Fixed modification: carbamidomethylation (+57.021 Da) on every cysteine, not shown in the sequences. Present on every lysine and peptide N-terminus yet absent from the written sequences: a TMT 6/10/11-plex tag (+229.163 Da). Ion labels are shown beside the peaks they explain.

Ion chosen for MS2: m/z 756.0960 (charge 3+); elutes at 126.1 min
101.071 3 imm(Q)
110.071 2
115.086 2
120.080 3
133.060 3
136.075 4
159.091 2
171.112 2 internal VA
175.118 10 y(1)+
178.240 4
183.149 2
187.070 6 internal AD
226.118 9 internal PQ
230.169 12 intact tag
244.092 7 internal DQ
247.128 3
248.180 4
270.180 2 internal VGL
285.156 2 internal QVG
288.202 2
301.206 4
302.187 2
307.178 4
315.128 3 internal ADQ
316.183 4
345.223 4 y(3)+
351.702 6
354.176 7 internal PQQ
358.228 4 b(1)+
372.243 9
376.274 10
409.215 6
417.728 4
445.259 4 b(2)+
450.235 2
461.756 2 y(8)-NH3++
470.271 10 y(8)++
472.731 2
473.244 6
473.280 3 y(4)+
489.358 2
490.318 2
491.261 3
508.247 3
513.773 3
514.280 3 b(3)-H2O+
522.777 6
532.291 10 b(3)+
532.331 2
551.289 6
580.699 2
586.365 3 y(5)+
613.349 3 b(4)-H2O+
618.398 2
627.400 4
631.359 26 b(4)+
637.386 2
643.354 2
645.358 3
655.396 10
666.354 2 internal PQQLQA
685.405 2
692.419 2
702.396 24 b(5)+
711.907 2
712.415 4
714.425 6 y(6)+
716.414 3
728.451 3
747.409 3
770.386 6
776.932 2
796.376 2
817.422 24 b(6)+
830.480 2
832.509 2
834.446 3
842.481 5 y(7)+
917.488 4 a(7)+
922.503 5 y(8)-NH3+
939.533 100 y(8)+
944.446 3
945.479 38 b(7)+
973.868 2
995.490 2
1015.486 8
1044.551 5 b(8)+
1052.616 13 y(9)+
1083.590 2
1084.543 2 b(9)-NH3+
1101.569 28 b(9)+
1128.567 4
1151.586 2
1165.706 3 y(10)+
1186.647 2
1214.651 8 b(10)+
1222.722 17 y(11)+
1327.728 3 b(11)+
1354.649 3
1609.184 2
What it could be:
1. QSSVADQVGLLPQQLQAVR (confident)
PTMs: only the fixed ones
Formula: C95[13C]4H169N28[15N]O31
Theoretical neutral mass: 2265.2644 Da
Backbone bonds with an ion: 17 of 18
From protein: SUN domain-containing protein (SUN2, A0ABI7YQ98)
Organism: Felis catus
Neutral mass: 2265.266 Da
Residues whose order the peaks leave open: A17-V18

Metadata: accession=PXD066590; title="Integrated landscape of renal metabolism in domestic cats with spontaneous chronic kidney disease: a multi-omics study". The sample originates from Felis catus. The enzyme used for digestion was trypsin. Instrument = Orbitrap Fusion Lumos.